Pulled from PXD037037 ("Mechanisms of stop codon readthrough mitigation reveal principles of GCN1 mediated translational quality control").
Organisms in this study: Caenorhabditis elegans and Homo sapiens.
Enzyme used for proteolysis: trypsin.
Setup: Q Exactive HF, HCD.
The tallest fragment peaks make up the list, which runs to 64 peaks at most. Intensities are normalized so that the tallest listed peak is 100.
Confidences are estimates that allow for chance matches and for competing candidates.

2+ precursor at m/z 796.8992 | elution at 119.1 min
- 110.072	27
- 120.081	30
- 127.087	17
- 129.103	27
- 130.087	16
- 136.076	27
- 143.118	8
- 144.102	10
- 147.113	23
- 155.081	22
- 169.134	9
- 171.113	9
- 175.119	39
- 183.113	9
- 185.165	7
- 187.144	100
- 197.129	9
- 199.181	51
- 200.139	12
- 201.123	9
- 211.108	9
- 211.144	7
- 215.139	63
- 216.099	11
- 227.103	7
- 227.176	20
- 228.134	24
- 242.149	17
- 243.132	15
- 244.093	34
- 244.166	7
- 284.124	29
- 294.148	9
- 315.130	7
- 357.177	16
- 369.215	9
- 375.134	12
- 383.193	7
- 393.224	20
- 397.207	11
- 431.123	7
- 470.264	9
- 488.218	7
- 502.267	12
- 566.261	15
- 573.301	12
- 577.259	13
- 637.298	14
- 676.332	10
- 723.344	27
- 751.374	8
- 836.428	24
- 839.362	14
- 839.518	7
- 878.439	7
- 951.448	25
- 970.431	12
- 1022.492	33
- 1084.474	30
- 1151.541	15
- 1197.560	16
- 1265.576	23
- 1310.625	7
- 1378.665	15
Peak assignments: 175.12 y1 | 393.22 y3 | 723.34 y6 | 836.43 y7 | 951.45 y8 | 1022.49 y9 | 1151.54 y10 | 1265.58 y11 | 1378.67 y12 | 215.14 b2 | 197.13 b2-H2O | 187.14 a2 | 315.13 int(NEA) | 357.18 int(LNE) | 470.26 int(ILNE) | 120.08 imm. F
Peptide: TILNEADLSQDAFR
Estimated confidence: very strong
Modified residues: none; Calculated monoisotopic mass: 1591.7842 Da; Precursor mass error: -0.2 ppm; Cleavages seen: 9 of 13; Source protein: Coatomer subunit epsilon (cope-1, O62246); Species: Caenorhabditis elegans; Precursor neutral mass: 1591.784 Da; Specificity: one end was not made by the enzyme; Order not shown by the fragments: T1-I2, S9-D11, A12-F13